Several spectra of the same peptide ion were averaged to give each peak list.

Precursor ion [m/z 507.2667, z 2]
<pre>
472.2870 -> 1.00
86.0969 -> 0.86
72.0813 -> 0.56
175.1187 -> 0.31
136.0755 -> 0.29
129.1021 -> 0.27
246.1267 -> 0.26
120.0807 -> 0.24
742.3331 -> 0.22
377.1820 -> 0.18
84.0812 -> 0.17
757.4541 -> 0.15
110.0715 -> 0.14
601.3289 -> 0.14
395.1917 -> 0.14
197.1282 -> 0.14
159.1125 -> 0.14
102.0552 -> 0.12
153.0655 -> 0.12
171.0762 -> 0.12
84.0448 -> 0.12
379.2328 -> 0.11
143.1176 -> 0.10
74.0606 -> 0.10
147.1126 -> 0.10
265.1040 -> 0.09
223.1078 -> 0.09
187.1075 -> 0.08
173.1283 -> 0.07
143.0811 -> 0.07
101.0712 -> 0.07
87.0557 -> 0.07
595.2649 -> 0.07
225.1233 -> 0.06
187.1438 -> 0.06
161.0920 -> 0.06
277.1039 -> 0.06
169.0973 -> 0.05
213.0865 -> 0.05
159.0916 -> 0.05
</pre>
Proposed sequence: Q(-17.03)LSTEPSLR (0.99)
Formula: C43H72N12O16
Monoisotopic mass: 1012.5189 Da
Cleavages seen: 4 of 8
Peaks accounted for:
<pre>
472.2870 -> 1.00 "y(4)"
86.0969 -> 0.86 "immonium L/I"
72.0813 -> 0.56 "n/a"
175.1187 -> 0.31 "y(1)"
136.0755 -> 0.29 "n/a"
129.1021 -> 0.27 "n/a"
246.1267 -> 0.26 "n/a"
120.0807 -> 0.24 "n/a"
742.3331 -> 0.22 "n/a"
377.1820 -> 0.18 "n/a"
84.0812 -> 0.17 "n/a"
757.4541 -> 0.15 "n/a"
110.0715 -> 0.14 "n/a"
601.3289 -> 0.14 "y(5)"
395.1917 -> 0.14 "b(4)-H2O"
197.1282 -> 0.14 "a(2)"
159.1125 -> 0.14 "n/a"
102.0552 -> 0.12 "immonium E"
153.0655 -> 0.12 "n/a"
171.0762 -> 0.12 "n/a"
84.0448 -> 0.12 "a(1)"
379.2328 -> 0.11 "n/a"
143.1176 -> 0.10 "n/a"
74.0606 -> 0.10 "immonium T"
147.1126 -> 0.10 "n/a"
265.1040 -> 0.09 "n/a"
223.1078 -> 0.09 "n/a"
187.1075 -> 0.08 "n/a"
173.1283 -> 0.07 "n/a"
143.0811 -> 0.07 "n/a"
101.0712 -> 0.07 "n/a"
87.0557 -> 0.07 "n/a"
595.2649 -> 0.07 "n/a"
225.1233 -> 0.06 "b(2)"
187.1438 -> 0.06 "n/a"
161.0920 -> 0.06 "n/a"
277.1039 -> 0.06 "n/a"
169.0973 -> 0.05 "n/a"
213.0865 -> 0.05 "n/a"
159.0916 -> 0.05 "n/a"
</pre>

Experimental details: Sample origin: Escherichia coli. Fragmentation mode: HCD.